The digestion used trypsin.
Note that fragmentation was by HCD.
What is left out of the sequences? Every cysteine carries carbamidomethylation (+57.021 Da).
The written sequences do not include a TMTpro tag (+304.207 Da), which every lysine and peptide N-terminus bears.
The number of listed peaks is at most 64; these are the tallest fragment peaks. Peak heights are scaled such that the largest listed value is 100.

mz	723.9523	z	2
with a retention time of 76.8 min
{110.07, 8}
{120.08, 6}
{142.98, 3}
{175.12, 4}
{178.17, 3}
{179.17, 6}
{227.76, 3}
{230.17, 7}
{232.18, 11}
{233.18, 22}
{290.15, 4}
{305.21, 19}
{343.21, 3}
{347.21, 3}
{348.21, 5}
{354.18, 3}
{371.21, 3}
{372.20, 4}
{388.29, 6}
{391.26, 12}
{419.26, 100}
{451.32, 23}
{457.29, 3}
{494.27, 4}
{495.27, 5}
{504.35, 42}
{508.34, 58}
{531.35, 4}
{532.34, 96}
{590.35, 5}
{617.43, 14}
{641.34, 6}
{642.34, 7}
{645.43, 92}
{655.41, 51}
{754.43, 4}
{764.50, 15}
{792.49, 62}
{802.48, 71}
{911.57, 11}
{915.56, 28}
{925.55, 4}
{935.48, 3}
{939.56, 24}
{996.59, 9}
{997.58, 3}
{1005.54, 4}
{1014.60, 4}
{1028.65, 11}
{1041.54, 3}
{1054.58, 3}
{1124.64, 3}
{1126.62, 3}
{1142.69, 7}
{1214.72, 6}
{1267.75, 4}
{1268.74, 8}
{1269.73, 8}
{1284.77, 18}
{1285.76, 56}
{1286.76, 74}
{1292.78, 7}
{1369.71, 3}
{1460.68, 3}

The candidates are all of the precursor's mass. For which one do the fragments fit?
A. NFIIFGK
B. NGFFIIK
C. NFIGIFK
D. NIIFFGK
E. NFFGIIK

D - NIIFFGK. Matched b and y ions: 8 for A, 4 for B, 4 for C, 12 for D and 4 for E.

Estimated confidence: 99%
Annotated peaks: {"419.26": "b_1", "532.34": "b_2", "645.43": "b_3", "802.48": "y_4", "792.49": "b_4", "508.34": "y_2", "655.41": "y_3", "504.35": "a_2", "915.56": "y_5", "939.56": "b_5", "451.32": "y_1", "305.21": "whole tag", "764.50": "a_4", "617.43": "a_3", "391.26": "a_1", "1028.65": "y_6", "911.57": "a_5", "996.59": "b_6", "120.08": "immonium F"}